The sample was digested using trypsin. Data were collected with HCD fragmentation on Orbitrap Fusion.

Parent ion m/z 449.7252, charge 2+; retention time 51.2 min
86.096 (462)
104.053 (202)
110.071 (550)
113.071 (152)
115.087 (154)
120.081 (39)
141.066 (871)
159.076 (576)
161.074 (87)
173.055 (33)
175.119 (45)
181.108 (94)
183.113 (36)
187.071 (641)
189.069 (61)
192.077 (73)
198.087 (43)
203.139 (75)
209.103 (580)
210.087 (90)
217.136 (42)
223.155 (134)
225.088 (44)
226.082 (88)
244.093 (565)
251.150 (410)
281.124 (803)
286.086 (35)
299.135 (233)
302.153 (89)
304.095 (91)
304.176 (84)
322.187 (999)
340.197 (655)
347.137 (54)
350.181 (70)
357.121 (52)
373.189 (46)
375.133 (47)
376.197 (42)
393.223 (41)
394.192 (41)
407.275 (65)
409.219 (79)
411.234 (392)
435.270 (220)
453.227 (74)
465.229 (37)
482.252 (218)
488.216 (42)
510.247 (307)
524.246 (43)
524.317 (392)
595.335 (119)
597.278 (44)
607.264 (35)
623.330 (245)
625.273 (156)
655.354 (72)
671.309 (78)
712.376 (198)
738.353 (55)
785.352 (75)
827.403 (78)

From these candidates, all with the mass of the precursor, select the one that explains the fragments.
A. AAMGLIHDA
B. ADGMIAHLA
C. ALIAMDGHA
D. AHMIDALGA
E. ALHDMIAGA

B. Matched b and y fragment ions: 1 for A, 11 for B, 1 for C, 3 for D and 2 for E.

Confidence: very high, 99%
Identified fragments: imm L/I = 86.096, imm M = 104.053, imm H = 110.071, a2 = 159.076, int GM-CO = 161.074, int DG = 173.055, int AH-CO = 181.108, b2 = 187.071, int GM = 189.069, y2 = 203.139, int AH = 209.103, int HL-CO = 223.155, b3-H2O = 226.082, b3 = 244.093, int HL = 251.150, int GMI = 302.153, int DGM = 304.095, y3-H2O = 322.187, y3 = 340.197, a4 = 347.137, b4-H2O = 357.121, int GMIA = 373.189, b4 = 375.133, y4-H2O = 393.223, y4 = 411.234, int IAHL = 435.270, int MIAH = 453.227, b5 = 488.216, y5 = 524.317, y6 = 655.354, y7 = 712.376, y8 = 827.403